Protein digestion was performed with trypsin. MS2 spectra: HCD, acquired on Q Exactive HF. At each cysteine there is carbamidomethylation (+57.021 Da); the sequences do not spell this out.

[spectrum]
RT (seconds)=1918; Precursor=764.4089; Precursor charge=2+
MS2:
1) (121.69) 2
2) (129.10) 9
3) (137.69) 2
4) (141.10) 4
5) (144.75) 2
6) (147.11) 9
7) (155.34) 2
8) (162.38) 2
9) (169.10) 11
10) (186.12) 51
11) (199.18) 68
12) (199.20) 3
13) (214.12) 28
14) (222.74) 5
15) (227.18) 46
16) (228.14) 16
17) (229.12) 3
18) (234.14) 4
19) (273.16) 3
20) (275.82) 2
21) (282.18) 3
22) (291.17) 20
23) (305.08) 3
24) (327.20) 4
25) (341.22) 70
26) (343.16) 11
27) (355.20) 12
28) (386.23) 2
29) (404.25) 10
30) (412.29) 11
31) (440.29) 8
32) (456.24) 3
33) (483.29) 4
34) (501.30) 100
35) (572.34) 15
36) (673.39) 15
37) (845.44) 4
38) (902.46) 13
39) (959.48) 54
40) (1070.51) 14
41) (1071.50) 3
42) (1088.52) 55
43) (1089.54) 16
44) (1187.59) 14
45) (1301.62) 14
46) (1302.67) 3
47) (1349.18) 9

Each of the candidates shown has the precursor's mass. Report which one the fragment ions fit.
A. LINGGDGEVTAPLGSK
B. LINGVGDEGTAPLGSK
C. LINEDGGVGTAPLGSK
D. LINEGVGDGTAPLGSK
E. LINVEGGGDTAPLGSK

E. Number of matched b and y ions: 11 for A, 11 for B, 11 for C, 13 for D and 16 for E.

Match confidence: 99%
Identified fragments:
147.11  y1
234.14  y2
291.17  y3
404.25  y4
501.30  y5
572.34  y6
673.39  y7
845.44  y9
902.46  y10
959.48  y11
1088.52  y12
1187.59  y13
1301.62  y14
227.18  b2
341.22  b3
440.29  b4
129.10  y1-H2O
273.16  y3-H2O
483.29  y5-H2O
1070.51  y12-H2O
1071.50  y12-NH3
199.18  a2
412.29  a4
141.10  internal-AP-CO
169.10  internal-AP
186.12  internal-NV-CO
214.12  internal-NV
228.14  internal-IN
229.12  internal-VE
282.18  internal-APL
327.20  internal-INV
343.16  internal-NVE
355.20  internal-PLGS
456.24  internal-INVE